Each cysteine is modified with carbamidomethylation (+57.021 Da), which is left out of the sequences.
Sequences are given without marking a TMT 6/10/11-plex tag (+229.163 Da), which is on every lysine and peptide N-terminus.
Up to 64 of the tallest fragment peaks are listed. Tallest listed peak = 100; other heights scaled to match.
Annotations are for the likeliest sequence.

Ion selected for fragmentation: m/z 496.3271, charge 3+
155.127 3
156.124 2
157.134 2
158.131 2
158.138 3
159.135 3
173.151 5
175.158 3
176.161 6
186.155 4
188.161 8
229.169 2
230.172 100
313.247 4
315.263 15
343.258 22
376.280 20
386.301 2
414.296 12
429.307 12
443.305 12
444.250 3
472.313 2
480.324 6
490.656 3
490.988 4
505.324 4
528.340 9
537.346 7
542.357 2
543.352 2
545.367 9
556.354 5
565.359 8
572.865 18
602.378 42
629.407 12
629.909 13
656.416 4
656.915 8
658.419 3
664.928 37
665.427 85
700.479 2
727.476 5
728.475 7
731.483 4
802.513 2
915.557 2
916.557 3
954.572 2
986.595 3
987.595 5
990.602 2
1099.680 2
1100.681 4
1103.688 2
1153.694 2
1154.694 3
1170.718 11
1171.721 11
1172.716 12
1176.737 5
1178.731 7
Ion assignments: [(376.280, "y1"), (505.324, "y2"), (602.378, "y3"), (480.324, "y4++"), (537.346, "y5++"), (572.865, "y6++"), (343.258, "b1"), (414.296, "b2"), (528.340, "b3"), (443.305, "b4++"), (556.354, "b6++"), (315.263, "a1"), (386.301, "a2"), (490.656, "parent-NH3+++"), (543.352, "ANK internal"), (230.172, "intact tag"), (490.988, "parent-NH3+++ isotope")]
Ranking: {"LANKPQ(deam)K": 0.99}
Mods: deamidation on Q6
Monoisotopic mass: 1485.9487 Da
Backbone bonds with an ion: 6 of 6
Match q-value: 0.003
Source protein: Large ribosomal subunit protein uL3 (rplC, Q250N2)
Position in protein: 63-69
Protein's organism: Desulfitobacterium hafniense
Measured neutral mass: 1485.959 Da
Order not shown by the fragments: none

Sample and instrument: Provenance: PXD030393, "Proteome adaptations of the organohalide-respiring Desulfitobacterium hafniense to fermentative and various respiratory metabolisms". Taxon: Desulfitobacterium hafniense DCB-2. Proteolysis was carried out with trypsin. The measurements used Orbitrap Fusion Lumos as the mass spectrometer and HCD for fragmentation.